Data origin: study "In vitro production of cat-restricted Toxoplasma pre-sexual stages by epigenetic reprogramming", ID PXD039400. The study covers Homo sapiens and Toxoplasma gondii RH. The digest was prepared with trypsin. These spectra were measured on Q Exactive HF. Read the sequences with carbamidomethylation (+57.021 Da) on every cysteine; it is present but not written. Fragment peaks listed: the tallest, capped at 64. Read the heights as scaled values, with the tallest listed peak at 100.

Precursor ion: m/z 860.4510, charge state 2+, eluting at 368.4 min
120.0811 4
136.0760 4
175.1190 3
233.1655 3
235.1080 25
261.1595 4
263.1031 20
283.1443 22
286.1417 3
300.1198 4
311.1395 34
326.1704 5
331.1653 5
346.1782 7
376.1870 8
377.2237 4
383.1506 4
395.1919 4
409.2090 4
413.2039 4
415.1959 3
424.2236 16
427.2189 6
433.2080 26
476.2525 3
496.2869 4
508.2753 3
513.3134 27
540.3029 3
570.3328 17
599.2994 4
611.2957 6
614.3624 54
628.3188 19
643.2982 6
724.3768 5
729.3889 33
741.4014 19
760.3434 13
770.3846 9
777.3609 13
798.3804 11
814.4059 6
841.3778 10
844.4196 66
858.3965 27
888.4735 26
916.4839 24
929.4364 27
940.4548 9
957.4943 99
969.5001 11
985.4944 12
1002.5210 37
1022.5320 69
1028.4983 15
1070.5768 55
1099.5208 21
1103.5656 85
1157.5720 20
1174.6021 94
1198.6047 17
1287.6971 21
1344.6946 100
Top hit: DFIGLATNFLNHMVK - 99%
Error: +3.5 ppm
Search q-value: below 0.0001
Source protein: Rhoptry neck protein RON3 (BN1205_064400, V4YW47)
Location: 484-498
Precursor neutral mass: 1718.887 Da
Order not fixed by the main ion series: D1-F2, N11-H12, M13-K15
Assigned peaks: {"120.0811": "imm F", "233.1655": "int. FI-CO", "235.1080": "a2", "261.1595": "int. FI", "263.1031": "b2", "376.1870": "b3", "377.2237": "y3", "383.1506": "int. NHM", "415.1959": "b4-H2O", "433.2080": "b4", "476.2525": "int. TNFL", "611.2957": "y5-NH3", "628.3188": "y5", "724.3768": "y6-NH3", "729.3889": "y13++", "741.4014": "y6", "814.4059": "b8-H2O", "888.4735": "y7", "985.4944": "y8-NH3", "1002.5210": "y8", "1103.5656": "y9", "1157.5720": "y10-NH3", "1174.6021": "y10", "1287.6971": "y11", "1344.6946": "y12"}